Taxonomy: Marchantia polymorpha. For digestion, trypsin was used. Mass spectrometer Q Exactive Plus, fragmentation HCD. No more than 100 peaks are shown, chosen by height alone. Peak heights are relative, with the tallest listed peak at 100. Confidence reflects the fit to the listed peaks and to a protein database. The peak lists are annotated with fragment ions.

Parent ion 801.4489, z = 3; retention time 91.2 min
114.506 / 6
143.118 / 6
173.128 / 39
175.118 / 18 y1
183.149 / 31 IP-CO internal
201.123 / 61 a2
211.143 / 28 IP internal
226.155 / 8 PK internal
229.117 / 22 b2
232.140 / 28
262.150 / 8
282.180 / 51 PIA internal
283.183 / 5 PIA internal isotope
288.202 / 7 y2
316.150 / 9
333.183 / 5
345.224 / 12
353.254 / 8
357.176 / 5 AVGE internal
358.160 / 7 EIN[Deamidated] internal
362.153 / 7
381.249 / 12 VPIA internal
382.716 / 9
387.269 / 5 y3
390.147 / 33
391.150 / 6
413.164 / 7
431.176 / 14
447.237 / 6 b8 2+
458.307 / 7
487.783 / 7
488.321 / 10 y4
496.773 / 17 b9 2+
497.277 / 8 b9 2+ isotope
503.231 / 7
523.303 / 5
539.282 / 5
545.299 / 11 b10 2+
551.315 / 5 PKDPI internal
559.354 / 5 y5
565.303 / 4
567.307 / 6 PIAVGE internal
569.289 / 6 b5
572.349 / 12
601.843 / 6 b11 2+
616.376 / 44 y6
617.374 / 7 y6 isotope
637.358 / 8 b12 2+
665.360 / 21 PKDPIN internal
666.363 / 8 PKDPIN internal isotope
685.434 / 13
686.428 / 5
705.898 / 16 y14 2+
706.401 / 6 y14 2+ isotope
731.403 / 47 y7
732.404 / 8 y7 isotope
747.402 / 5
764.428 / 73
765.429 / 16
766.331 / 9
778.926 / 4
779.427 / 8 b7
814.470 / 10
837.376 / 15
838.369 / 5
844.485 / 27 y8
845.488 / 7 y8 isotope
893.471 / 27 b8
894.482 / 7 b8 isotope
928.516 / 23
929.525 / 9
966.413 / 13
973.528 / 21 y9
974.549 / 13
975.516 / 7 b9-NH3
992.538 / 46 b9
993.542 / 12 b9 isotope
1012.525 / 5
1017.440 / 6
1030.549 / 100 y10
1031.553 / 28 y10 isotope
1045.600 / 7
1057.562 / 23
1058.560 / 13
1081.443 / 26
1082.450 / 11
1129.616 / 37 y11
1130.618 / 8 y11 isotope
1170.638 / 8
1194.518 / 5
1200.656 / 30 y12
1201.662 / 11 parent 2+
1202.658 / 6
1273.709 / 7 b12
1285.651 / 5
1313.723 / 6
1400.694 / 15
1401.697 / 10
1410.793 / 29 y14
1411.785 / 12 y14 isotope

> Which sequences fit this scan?
DIPKDPINVPIAVGEIN[Deamidated]GATVLR (secure, 99%)